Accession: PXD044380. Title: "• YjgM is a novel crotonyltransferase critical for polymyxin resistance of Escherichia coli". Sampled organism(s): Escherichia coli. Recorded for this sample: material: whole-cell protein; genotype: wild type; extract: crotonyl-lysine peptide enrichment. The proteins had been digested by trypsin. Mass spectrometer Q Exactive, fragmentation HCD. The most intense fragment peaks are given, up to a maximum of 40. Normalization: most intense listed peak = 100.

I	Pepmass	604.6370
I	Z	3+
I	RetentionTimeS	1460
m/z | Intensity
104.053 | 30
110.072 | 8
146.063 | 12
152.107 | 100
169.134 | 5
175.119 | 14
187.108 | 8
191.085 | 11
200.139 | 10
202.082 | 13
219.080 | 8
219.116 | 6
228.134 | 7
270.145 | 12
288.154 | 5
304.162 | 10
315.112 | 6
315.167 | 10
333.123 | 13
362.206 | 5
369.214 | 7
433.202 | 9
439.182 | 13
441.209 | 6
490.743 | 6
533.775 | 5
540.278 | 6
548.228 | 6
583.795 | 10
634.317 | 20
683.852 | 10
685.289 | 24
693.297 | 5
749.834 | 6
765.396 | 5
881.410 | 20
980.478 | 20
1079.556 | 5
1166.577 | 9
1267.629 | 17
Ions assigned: 104.05 immonium M, 685.29 y5, 881.41 y6, 980.48 y7, 634.32 y10++, 1267.63 y10, 175.12 y1, 202.08 internal-SN, 333.12 b3, 270.15 internal-VTS-H2O, 191.09 a2, 304.16 y2, 315.17 internal-SNL, 200.14 internal-NL-CO, 583.80 y9++, 683.85 y11++, 1166.58 y9, 433.20 y3, 219.08 b2, 187.11 internal-SV, 110.07 immonium H, 228.13 internal-NL, 548.23 y4, 441.21 y6++, 315.11 b3-H2O, 540.28 y8++, 490.74 y7++, 288.15 internal-VTS, 1079.56 y8
Shortlist:
  MSNLVTSVVK[Crotonyl]HDEER - confident
PTMs: crotonylation on K10; Molecular formula: C76H126N22O27S; Mass error: +0.5 ppm; Intensity explained: 66%; Source protein: Ribosome-binding factor A (rbfA, P0A7G4); Protein's organism: Escherichia coli; Residues whose order the peaks leave open: M1-S2